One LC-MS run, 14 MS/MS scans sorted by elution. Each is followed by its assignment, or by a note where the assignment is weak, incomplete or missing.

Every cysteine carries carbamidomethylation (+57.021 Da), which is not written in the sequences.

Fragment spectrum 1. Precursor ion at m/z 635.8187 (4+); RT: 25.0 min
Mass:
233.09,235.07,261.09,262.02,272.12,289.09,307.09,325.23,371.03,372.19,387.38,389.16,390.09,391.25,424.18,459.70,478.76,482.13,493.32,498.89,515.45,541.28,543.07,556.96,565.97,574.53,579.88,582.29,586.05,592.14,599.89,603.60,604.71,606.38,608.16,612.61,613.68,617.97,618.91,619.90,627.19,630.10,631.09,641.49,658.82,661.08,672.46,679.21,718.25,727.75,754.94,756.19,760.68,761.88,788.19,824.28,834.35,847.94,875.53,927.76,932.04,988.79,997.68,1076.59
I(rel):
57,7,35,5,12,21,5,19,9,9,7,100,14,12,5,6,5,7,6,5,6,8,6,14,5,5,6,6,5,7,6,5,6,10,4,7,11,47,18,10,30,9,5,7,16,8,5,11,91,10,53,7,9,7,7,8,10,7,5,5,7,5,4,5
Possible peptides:
1) M(+15.99)IQPADTTVIHLSTVHHTHDNR at M+1 - 90%
Elemental formula: C107H171N35O35S
Calculated monoisotopic mass: 2538.2398 Da
Taxon: Cutibacterium granulosum
Neutral mass: 2539.246 Da (M+1 peak)
Matched peaks: y2 +NR = 289.09, y4 +HD = 541.28, y11 2+ = 658.82, y12 2+ +H = 727.75, y20 3+ = 760.68, b2 +M(+15.99)I = 261.09, b3 +Q = 389.16, b6 +PAD = 672.46, y2-NH3 = 272.12, b3-H2O = 371.03, a2 = 233.09, b3 iso1 = 390.09

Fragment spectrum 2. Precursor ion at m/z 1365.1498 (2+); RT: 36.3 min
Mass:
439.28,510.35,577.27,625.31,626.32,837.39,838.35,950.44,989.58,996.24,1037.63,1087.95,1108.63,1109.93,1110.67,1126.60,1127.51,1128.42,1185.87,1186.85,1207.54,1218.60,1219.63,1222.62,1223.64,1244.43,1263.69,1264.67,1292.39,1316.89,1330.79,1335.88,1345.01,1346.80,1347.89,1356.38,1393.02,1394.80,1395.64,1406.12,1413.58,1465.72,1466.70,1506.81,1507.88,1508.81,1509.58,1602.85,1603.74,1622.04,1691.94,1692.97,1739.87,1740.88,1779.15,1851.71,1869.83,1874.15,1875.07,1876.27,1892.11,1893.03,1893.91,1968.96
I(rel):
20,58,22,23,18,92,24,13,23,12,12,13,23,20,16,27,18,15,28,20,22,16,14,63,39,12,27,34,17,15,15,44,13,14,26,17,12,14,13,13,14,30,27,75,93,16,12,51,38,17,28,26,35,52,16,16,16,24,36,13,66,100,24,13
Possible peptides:
1) KLGYDIAVEHHAGDN(+0.98)ASLPDDAYEK - 80%
2) KLGYDIAVEHHAGDNASLPDDAYEK at M+1 - 10%
Neutral mass: 2728.285 Da
Matched peaks under the best match: y3 +YEK = 439.28, y4 +A = 510.35, y5 +D = 625.31, y7 +PD = 837.39, y8 +L = 950.44, y9 +S = 1037.63, y11 +N(+0.98)A = 1223.64, y13 +GD = 1395.64, y14 +A = 1466.70, y15 +H = 1603.74, y16 +H = 1740.88, y17 +E = 1869.83, y18 +V = 1968.96, b5 = 577.27, b9 = 989.58, b10 +H = 1126.60, b11 +H = 1263.69, b14 +AGD = 1506.81, b18 = 1893.03, b21 2+ +PDD = 1110.67, b18-H2O = 1875.07, b10-H2O or y10 = 1108.63, b24 2+ or y24-H2O 2+ = 1292.39, precursor-H2O 2+ = 1356.38, y7 iso1 = 838.35, b10 iso1 = 1127.51, b18-H2O iso1 = 1876.27, b18 iso1 = 1893.91

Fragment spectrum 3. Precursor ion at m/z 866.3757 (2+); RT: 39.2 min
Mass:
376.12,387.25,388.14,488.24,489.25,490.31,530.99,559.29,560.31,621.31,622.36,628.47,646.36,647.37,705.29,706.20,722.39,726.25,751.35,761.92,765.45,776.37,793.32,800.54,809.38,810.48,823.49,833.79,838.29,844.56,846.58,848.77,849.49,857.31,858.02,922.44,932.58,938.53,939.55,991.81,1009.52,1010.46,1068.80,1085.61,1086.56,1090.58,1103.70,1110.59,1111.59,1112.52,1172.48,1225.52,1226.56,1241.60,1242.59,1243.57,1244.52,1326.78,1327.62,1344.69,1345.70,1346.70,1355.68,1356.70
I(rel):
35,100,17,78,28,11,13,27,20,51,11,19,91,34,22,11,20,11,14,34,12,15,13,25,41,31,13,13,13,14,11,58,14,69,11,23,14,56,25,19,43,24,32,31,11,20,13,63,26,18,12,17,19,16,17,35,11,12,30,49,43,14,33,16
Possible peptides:
1) M(+15.99)DINMTAEYSATPDR at M+1 - 98%
Elemental formula: C70H111N19O28S2
Calculated monoisotopic mass: 1729.7287 Da
Neutral mass: 1730.737 Da (M+1 peak)
Matched peaks: y3 +PDR = 387.25, y4 +T = 488.24, y5 +A = 559.29, y6 +S = 646.36, y7 +Y = 809.38, y8 +E = 938.53, y9 +A = 1009.52, y10 +T = 1110.59, y11 +M = 1241.60, y12 +N = 1355.68, b3 +M(+15.99)DI = 376.12, b5 +NM = 621.31, b6 +T = 722.39, b7 +A = 793.32, b8 +E = 922.44, b9 +Y = 1085.61, b10 +S = 1172.48, b11 +A = 1243.57, b12 +T = 1344.69, b6-NH3 = 705.29, b7-NH3 = 776.37, b11-H2O = 1225.52, b11-NH3 = 1226.56, b12-NH3 = 1327.62, precursor-H2O 2+ = 857.31, y3 iso1 = 388.14, y4 iso1 = 489.25, b5 iso1 = 622.36, y6 iso1 = 647.37, b6-NH3 iso1 = 706.20, y8 iso1 = 939.55, y9 iso1 = 1010.46, b9 iso1 = 1086.56, y10 iso1 = 1111.59, b11 iso1 = 1244.52, b12 iso1 = 1345.70, y12 iso1 = 1356.70

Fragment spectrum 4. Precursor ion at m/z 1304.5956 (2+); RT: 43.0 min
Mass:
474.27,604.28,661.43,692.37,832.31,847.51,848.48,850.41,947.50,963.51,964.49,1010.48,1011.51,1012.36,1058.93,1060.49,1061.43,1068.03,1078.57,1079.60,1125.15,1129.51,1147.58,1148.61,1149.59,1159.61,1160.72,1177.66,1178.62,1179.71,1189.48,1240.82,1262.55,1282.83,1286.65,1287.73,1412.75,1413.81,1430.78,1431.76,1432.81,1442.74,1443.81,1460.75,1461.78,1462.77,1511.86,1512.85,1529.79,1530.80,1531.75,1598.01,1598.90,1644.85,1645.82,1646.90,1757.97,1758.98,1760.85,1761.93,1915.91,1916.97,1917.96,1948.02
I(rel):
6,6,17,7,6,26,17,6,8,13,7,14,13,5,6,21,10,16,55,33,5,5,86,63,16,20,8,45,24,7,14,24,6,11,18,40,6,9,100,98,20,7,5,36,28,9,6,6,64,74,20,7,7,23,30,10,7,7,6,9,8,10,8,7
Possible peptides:
1) TEKDSMGTIDVPADHYWGAQTER at M+1 - 99%
Elemental formula: C111H167N31O40S
Calculated monoisotopic mass: 2606.1707 Da
Taxon: Cutibacterium granulosum
Neutral mass: 2607.177 Da (M+1 peak)
Matched peaks: y5 = 604.28, y6 +G = 661.43, y7 +W = 847.51, y8 +Y = 1010.48, y9 +H = 1147.58, y10 +D = 1262.55, y12 +PA = 1430.78, y13 +V = 1529.79, y14 +D = 1644.85, y15 +I = 1757.97, y17 +GT = 1915.91, y20 2+ +DSM = 1125.15, y21 2+ +K = 1189.48, b4 = 474.27, b6 +SM = 692.37, b8 +GT = 850.41, b9 +I = 963.51, b10 +D = 1078.57, b11 +V = 1177.66, b14 +PAD = 1460.75, b15 +H = 1598.01, b16 +Y = 1760.85, y9-H2O = 1129.51, y12-H2O = 1412.75, y12-NH3 = 1413.81, y13-H2O = 1511.86, b8-H2O = 832.31, b10-H2O = 1060.49, b11-H2O = 1159.61, b14-H2O = 1442.74, y7 iso1 = 848.48, b9 iso1 = 964.49, b10-H2O iso1 = 1061.43, b10 iso1 = 1079.60, y9 iso1 = 1148.61, b11-H2O iso1 = 1160.72, b11 iso1 = 1178.62, y12 iso1 = 1431.76, b14 iso1 = 1461.78, y13 iso1 = 1530.80, b15 iso1 = 1598.90, y15 iso1 = 1758.98, y17 iso1 = 1916.97

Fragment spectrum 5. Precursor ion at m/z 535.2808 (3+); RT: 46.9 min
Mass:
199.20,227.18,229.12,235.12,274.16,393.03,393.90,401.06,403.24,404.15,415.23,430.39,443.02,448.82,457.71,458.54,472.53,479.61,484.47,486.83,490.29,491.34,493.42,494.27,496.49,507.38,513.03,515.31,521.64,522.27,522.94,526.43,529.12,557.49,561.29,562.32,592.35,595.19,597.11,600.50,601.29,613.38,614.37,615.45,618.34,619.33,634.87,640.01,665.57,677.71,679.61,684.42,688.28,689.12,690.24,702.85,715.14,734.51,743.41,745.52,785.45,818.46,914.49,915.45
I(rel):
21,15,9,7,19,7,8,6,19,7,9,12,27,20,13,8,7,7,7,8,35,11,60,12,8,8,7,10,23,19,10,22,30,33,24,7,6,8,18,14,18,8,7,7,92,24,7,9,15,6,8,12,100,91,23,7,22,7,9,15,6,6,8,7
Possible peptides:
1) RIDWLTEAGASEVR at M+1 - 99%
Elemental formula: C69H111N21O23
Calculated monoisotopic mass: 1601.8162 Da
Neutral mass: 1602.821 Da (M+1 peak)
Matched peaks: y2 +VR = 274.16, y3 +E = 403.24, y4 +S = 490.29, y5 +A = 561.29, y6 +G = 618.34, y8 +EA = 818.46, b5 = 684.42, b6 +T = 785.45, b7 +E = 914.49, b7 2+ = 457.71, b8 2+ +A = 493.42, b9 2+ +G = 521.64, b10 2+ +A = 557.49, b12 2+ +SE = 665.57, b7-H2O 2+ = 448.82, b13 2+ or y13-H2O 2+ = 715.14, precursor-H2O 3+ = 529.12, y3 iso1 = 404.15, y4 iso1 = 491.34, y5 iso1 = 562.32, y6 iso1 = 619.33

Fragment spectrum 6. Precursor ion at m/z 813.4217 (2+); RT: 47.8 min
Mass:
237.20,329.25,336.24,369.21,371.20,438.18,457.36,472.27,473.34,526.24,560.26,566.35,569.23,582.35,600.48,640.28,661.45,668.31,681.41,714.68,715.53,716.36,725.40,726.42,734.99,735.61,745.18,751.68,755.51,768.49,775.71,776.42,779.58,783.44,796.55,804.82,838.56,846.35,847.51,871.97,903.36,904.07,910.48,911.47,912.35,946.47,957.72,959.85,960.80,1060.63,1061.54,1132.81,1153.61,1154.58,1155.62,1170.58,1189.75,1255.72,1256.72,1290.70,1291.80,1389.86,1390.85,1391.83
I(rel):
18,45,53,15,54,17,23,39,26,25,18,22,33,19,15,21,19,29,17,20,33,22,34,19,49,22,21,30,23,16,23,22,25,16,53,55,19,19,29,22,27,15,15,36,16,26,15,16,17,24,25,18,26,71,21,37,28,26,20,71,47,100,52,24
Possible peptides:
1) VHVTGADVMGWTPVR at M+1 - 99%
Elemental formula: C72H113N21O20S
Calculated monoisotopic mass: 1623.8191 Da
Taxon: Cutibacterium granulosum
Neutral mass: 1624.829 Da (M+1 peak)
Matched peaks: y3 +PVR = 371.20, y4 +T = 472.27, y6 +GW = 715.53, y7 +M = 846.35, y9 +DV = 1060.63, y10 2+ +A = 566.35, b2 +VH = 237.20, b3 +V = 336.24, b8 = 779.58, b9 +M = 910.48, b11 +GW = 1153.61, precursor-NH3 2+ = 804.82

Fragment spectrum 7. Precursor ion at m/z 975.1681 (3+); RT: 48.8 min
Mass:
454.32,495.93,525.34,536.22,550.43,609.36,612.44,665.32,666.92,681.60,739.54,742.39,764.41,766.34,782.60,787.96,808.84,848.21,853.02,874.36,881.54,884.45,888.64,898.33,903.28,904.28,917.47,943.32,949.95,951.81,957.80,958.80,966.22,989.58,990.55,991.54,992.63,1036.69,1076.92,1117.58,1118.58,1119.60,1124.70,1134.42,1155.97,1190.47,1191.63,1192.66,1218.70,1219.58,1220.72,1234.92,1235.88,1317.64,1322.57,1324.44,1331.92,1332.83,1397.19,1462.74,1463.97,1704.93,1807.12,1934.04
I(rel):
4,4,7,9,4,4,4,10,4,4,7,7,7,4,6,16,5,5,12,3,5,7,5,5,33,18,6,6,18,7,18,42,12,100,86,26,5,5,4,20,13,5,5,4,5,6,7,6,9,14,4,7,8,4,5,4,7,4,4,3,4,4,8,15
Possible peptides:
1) IVLQASSNAHLGPSSQ(+0.98)LTQPQVEEMTR at M+1 - 70%
2) IVLQASSNAHLGPSSQLTQ(+0.98)PQVEEMTR at M+1 - 10%
3) IVLQASSN(+0.98)AHLGPSSQLTQPQVEEMTR at M+1 - 10%
4) another sequence or form - 10%
Taxon: Cutibacterium granulosum
Neutral mass: 2922.482 Da (M+1 peak)
Matched peaks under the best match: y4 = 536.22, y5 +E = 665.32, y6 +V = 764.41, y8 +PQ = 989.58, y9 +Q = 1117.58, y10 +T = 1218.70, y17 2+ = 951.81, y21 2+ = 1155.97, b4 = 454.32, b5 +A = 525.34, b6 +S = 612.44, b9 +SNA = 884.45, b12 +HLG = 1191.63, b15 +PSS = 1462.74, b17 +Q(+0.98)L = 1704.93, b17 2+ = 853.02, b18 2+ +T = 903.28, b19 +Q = 1934.04, b25 2+ = 1324.44, y7-H2O = 874.36, b19-H2O 2+ = 958.80, y9 iso1 = 1118.58, b12 iso1 = 1192.66

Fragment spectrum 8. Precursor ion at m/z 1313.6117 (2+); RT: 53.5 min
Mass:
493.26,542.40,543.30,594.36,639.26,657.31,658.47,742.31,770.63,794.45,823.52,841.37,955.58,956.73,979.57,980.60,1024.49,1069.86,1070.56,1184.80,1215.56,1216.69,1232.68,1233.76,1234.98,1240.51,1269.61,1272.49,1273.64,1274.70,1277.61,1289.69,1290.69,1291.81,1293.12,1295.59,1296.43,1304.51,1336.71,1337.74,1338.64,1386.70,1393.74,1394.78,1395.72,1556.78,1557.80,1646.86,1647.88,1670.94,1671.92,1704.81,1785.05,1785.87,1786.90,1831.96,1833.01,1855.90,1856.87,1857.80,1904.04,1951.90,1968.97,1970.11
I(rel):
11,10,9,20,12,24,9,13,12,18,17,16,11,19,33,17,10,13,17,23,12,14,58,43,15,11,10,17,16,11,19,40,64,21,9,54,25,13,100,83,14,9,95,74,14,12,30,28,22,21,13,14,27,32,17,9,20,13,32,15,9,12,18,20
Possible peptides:
1) GVTHFDLANNYGPPYGQAETNFGR at M+1 - 65%
2) GVTHFDLANN(+0.98)YGPPYGQAETNFGR - 15%
3) GVTHFDLAN(+0.98)NYGPPYGQAETNFGR - 15%
Neutral mass: 2625.209 Da (M+1 peak)
Matched peaks under the best match: y4 = 493.26, y5 +T = 594.36, y7 +AE = 794.45, y9 +GQ = 979.57, y12 +PPY = 1336.71, y13 +G = 1393.74, y14 +Y = 1556.78, y15 +N = 1670.94, y17 +AN = 1855.90, y18 +L = 1968.97, y21 2+ +HFD = 1184.80, b5 = 542.40, b6 +D = 657.31, b8 +LA = 841.37, b9 +N = 955.58, b11 +NY = 1232.68, b12 +G = 1289.69, b13 +P = 1386.70, b15 +PY = 1646.86, b17 +GQ = 1831.96, b8-H2O = 823.52, b11-NH3 = 1215.56, precursor-H2O 2+ = 1304.51, b6 iso1 = 658.47, y9 iso1 = 980.60, b11 iso1 = 1233.76, y12 iso1 = 1337.74, y13 iso1 = 1394.78, b15 iso1 = 1647.88, y15 iso1 = 1671.92, y18 iso1 = 1970.11

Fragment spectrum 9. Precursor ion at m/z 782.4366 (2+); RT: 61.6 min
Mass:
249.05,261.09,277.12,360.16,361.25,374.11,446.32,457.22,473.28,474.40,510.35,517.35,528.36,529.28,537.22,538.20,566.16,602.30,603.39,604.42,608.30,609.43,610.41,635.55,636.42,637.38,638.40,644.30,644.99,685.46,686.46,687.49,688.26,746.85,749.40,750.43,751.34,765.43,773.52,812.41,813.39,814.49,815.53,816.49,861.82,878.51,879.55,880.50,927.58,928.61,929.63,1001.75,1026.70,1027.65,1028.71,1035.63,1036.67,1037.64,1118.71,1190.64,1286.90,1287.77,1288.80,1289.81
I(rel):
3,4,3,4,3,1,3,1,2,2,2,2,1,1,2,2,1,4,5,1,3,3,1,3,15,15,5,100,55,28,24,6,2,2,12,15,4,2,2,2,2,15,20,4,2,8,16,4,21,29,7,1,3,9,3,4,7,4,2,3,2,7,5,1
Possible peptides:
1) YLPYVIEPAAGLTR at M+1 - 99%
Elemental formula: C74H115N17O20
Calculated monoisotopic mass: 1561.8504 Da
Taxon: Cutibacterium granulosum
Neutral mass: 1562.859 Da (M+1 peak)
Matched peaks: y4 = 446.32, y5 +A = 517.35, y7 +PA = 685.46, y8 +E = 814.49, y9 +I = 927.58, y10 +V = 1026.70, y12 2+ +PY = 644.30, b2 +YL = 277.12, b4 +PY = 537.22, b5 +V = 636.42, b6 +I = 749.40, b7 +E = 878.51, b12 = 1287.77, a5 = 608.30, b12 iso1 = 1288.80

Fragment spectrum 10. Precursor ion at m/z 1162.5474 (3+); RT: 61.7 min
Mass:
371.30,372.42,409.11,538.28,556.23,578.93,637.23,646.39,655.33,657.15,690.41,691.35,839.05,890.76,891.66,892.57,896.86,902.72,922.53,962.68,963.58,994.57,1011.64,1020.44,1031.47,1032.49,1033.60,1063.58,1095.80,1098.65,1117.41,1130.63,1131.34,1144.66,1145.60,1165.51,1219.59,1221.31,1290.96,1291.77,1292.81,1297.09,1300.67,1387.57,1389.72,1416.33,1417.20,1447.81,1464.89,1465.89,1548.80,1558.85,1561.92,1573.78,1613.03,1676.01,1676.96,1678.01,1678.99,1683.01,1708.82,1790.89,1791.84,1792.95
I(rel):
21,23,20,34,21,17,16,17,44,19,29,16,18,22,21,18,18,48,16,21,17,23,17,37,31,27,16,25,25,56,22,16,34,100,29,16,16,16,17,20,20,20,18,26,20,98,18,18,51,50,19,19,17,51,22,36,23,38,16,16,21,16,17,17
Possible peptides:
1) SDHSEVGSSYIHFNFTPDGDKTTASLFGDVPR at M+2 - 85%
2) SDHSEVGSSYIHFN(+0.98)FTPDGDKTTASLFGDVPR at M+1 - 5%
Elemental formula: C153H223N41O53
Calculated monoisotopic mass: 3482.6015 Da
Neutral mass: 3484.620 Da (M+2 peak)
Matched peaks under the best match: y3 +VPR = 371.30, y6 +FGD = 690.41, y8 +SL = 890.76, y12 = 1291.77, y12 2+ = 646.39, y16 = 1676.01, y18 2+ +FT = 962.68, y27 2+ = 1464.89, b5 = 556.23, b6 +V = 655.33, y13-NH3 = 1389.72, b4-H2O = 409.11, b5-H2O = 538.28, b6-H2O = 637.23, b10-H2O = 1031.47, b11-H2O = 1144.66, b16-H2O = 1790.89, y6 iso1 = 691.35, b11-H2O iso1 = 1145.60, y12 iso1 = 1292.81, y16 iso1 = 1676.96, b16-H2O iso1 = 1791.84

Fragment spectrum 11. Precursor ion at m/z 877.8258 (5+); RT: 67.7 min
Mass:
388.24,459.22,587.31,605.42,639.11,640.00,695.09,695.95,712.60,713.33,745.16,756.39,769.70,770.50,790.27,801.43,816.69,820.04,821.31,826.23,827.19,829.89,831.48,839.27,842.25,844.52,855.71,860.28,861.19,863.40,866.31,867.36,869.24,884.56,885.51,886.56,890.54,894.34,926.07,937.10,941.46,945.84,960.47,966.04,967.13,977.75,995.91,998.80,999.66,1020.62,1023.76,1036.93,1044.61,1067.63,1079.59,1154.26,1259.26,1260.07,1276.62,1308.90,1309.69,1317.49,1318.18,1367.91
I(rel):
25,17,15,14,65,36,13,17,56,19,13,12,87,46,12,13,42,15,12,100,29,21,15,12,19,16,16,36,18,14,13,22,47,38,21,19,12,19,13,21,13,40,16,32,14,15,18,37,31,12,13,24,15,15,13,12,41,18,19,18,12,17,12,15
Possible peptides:
1) EYLAQGGDWQQIVSEAAERGDETVVIN(+0.98)FGPTHPSTHGVMR at M+2 - 35%
2) EYLAQGGDWQQIVSEAAERGDETVVINFGPTHPSTHGVMR at M+3 - 35%
3) EYLAQGGDWQ(+0.98)QIVSEAAERGDETVVINFGPTHPSTHGVMR at M+2 - 10%
4) EYLAQGGDWQQ(+0.98)IVSEAAERGDETVVINFGPTHPSTHGVMR at M+2 - 10%
Taxon: Cutibacterium granulosum
Neutral mass: 4384.093 Da (M+2 peak)
Matched peaks under the best match: y8 = 884.56, y13 2+ = 712.60, y26 3+ = 937.10, y27 3+ +S = 966.04, y30 3+ +QIV = 1079.59, b5 = 605.42, b9 = 1020.62, b24 2+ = 1317.49, b4-H2O = 459.22, b5-H2O = 587.31, b3-H2O or y3-NH3 = 388.24, y12 2+ or b11 2+ = 639.11, y12 or b11 = 1276.62, y8 iso1 = 885.51

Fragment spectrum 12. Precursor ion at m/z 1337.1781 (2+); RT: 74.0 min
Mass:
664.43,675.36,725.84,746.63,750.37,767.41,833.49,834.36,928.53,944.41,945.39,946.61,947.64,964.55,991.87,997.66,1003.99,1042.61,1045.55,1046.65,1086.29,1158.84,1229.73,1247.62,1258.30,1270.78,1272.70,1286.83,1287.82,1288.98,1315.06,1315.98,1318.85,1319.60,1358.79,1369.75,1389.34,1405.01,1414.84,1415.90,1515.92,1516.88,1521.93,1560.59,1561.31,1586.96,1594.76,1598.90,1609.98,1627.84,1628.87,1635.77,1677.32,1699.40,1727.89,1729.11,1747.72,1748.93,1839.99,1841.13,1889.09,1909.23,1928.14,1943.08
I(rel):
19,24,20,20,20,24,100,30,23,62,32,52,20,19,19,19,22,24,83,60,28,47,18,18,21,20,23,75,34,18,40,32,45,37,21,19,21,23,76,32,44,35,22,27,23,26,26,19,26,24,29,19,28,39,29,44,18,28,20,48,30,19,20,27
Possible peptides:
1) AATIEGLEGDEATGAQIVLSACSAPLK at M+1 - 75%
2) AATIEGLEGDEATGAQ(+0.98)IVLSACSAPLK - 10%
Taxon: Cutibacterium granulosum
Neutral mass: 2672.342 Da (M+1 peak)
Matched peaks under the best match: y6 = 675.36, y8 +SA = 833.49, y9 +L = 946.61, y10 +V = 1045.55, y12 +QI = 1286.83, y14 +GA = 1414.84, y15 +T = 1515.92, y16 +A = 1586.96, b17 = 1627.84, b19 +VL = 1839.99, y9-H2O = 928.53, b8-H2O = 767.41, y11 or y23 2+ = 1158.84, y8 iso1 = 834.36, y9 iso1 = 947.64, y10 iso1 = 1046.65, y12 iso1 = 1287.82, y14 iso1 = 1415.90, y15 iso1 = 1516.88, b17 iso1 = 1628.87

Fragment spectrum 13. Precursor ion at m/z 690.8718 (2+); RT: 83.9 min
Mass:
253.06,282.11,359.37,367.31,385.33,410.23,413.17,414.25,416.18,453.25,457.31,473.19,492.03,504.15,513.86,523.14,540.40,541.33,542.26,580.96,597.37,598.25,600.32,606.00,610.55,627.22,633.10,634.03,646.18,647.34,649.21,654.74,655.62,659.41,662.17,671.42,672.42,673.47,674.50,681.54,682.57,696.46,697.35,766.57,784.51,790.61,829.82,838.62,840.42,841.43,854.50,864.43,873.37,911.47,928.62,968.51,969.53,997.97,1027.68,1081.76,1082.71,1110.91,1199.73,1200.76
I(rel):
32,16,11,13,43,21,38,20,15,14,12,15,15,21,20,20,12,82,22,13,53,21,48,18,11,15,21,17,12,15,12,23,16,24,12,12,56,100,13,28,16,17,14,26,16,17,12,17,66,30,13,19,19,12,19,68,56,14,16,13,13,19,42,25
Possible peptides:
1) ISVIGAGSVGSSLAY - 99%
Elemental formula: C61H101N15O21
Calculated monoisotopic mass: 1379.7296 Da
Taxon: Cutibacterium granulosum
Neutral mass: 1379.729 Da
Matched peaks: y2 +AY = 253.06, y4 +SL = 453.25, y5 +S = 540.40, y6 +G = 597.37, y7 +V = 696.46, y9 +GS = 840.42, y10 +A = 911.47, y11 +G = 968.51, b4 = 413.17, b6 +GA = 541.33, b9 +GSV = 784.51, b11 +GS = 928.62, b14 +SLA = 1199.73, b3-H2O = 282.11, b9-H2O = 766.57, a4 = 385.33, b6 iso1 = 542.26, b14 iso1 = 1200.76

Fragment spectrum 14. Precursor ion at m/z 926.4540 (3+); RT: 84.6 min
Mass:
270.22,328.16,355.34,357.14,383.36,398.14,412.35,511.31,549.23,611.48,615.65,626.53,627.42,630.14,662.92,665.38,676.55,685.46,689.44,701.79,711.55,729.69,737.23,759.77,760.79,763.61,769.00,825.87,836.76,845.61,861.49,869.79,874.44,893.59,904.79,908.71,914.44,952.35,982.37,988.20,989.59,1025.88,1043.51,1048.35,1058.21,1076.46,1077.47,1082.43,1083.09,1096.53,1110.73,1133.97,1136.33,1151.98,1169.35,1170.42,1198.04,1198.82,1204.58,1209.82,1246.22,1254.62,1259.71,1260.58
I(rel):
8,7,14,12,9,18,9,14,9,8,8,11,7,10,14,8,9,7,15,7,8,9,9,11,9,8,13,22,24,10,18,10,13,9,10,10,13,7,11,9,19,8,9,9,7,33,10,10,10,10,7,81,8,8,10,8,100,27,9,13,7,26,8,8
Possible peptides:
1) LGVIGAN(+0.98)GMIEADIYGNVN(+0.98)STHVMGSR - 75%
2) LGVIGAN(+0.98)GMIEADIYGN(+0.98)VNSTHVMGSR - 15%
Neutral mass: 2776.340 Da
Matched peaks under the best match: y5 = 549.23, y8 +STH = 874.44, y9 +N(+0.98) = 989.59, y12 +GNV = 1259.71, y15 2+ +DIY = 825.87, y16 2+ +A = 861.49, y19 2+ +MIE = 1048.35, y20 2+ +G = 1076.46, y21 2+ +N(+0.98) = 1133.97, y23 2+ +GA = 1198.04, y24 2+ +I = 1254.62, b3 +LGV = 270.22, b4 +I = 383.36, b6 +GA = 511.31, b7 +N(+0.98) = 626.53, b17 2+ = 845.61, b19 2+ +VN(+0.98) = 952.35, b8-H2O = 665.38, b12-NH3 = 1110.73, a4 = 355.34, a5 = 412.35, y12 iso1 = 1260.58

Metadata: The biological material was derived from Cutibacterium granulosum DSM 20700. Cleavage enzyme: trypsin. Peptides were fragmented with CID and the spectra were recorded on Orbitrap Fusion Lumos. Fragment m/z values are accurate only to about 0.5.